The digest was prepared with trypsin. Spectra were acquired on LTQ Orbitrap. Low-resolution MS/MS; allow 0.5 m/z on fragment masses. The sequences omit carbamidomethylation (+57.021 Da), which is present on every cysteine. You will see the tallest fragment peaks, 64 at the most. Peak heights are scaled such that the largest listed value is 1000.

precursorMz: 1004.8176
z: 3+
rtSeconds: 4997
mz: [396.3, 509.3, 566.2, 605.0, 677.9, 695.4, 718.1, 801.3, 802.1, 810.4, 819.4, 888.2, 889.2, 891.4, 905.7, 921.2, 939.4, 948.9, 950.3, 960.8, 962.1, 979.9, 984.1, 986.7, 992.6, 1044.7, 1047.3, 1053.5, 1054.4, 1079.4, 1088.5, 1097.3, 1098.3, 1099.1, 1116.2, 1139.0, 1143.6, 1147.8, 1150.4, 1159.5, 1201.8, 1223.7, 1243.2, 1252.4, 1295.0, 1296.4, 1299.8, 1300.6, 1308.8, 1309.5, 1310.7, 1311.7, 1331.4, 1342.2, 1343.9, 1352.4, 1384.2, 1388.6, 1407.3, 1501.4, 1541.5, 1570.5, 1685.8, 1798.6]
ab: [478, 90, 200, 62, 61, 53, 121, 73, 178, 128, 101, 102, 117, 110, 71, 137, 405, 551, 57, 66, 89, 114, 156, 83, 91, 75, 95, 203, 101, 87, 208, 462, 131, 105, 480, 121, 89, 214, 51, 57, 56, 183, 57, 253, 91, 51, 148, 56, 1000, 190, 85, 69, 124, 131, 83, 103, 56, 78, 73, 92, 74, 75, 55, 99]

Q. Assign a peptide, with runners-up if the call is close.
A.
1) VLDNYLTSPLPEEVDETSAEDEGISQR[Label:13C(6)], 99%

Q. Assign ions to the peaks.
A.
396.3: y3+
509.3: y4+
566.2: y5+
605.0: b5+
695.4: y6+
718.1: b6+
801.3: b7-H2O+
802.1: b7-NH3+
810.4: y7+
819.4: b7+
888.2: b8-H2O+
889.2: b8-NH3+
891.4: y16-H2O++
921.2: y8-H2O+
939.4: y8+
948.9: y17++
1079.4: y10-H2O+
1088.5: a10+ or y20-H2O++
1097.3: y10+
1098.3: y10+ M+1
1116.2: b10+
1139.0: y21-H2O++
1147.8: y21++
1150.4: b21-H2O++
1159.5: b21++
1252.4: b23++
1308.8: b24++
1352.4: b25++
1541.5: y14+
1570.5: b14+
1685.8: b15+